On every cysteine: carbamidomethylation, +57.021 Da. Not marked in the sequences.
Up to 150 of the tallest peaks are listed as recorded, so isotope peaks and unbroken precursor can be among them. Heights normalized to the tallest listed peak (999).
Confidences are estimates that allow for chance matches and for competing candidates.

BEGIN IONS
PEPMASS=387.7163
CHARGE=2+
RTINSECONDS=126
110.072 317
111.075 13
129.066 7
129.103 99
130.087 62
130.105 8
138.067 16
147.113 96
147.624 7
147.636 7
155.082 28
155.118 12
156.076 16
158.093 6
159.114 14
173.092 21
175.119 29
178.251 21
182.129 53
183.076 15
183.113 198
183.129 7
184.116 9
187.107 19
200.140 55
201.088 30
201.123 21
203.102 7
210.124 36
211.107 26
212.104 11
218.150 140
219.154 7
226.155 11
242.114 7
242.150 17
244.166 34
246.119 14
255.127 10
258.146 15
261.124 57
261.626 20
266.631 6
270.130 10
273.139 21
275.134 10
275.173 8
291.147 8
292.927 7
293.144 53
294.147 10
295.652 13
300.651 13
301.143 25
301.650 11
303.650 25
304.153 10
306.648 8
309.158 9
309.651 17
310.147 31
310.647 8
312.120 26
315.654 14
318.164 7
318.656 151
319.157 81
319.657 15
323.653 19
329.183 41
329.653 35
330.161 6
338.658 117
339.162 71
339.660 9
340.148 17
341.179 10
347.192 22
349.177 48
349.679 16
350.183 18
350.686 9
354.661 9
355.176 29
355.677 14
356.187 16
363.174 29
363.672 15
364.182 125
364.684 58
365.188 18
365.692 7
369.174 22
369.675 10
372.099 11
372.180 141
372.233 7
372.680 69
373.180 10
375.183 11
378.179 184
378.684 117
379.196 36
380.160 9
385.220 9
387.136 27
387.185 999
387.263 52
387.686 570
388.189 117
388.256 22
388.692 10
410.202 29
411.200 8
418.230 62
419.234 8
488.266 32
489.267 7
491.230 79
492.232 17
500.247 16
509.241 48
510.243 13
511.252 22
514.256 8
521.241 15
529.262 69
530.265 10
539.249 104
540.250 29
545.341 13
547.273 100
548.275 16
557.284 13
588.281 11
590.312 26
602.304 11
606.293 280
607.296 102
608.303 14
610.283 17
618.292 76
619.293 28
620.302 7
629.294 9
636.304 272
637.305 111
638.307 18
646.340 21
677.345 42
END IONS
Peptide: KWGQGAK (50%)
Measured neutral mass: 773.418 Da
Peak identities:
  129.10 y1-H2O
  130.09 y1-NH3
  130.11 y1-H2O M+1
  147.11 y1
  200.14 y2-H2O
  201.12 y2-NH3
  218.15 y2
  219.15 y2 M+1
  258.15 y3-NH3
  275.17 y3
  355.18 b3-NH3
  385.22 y4-H2O
  557.28 b5

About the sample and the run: In terms of species, the sample is from Moorella thermoacetica ATCC 39073. Proteolytic enzyme: trypsin. Fragmentation was carried out by HCD, with Orbitrap Fusion Lumos as the instrument.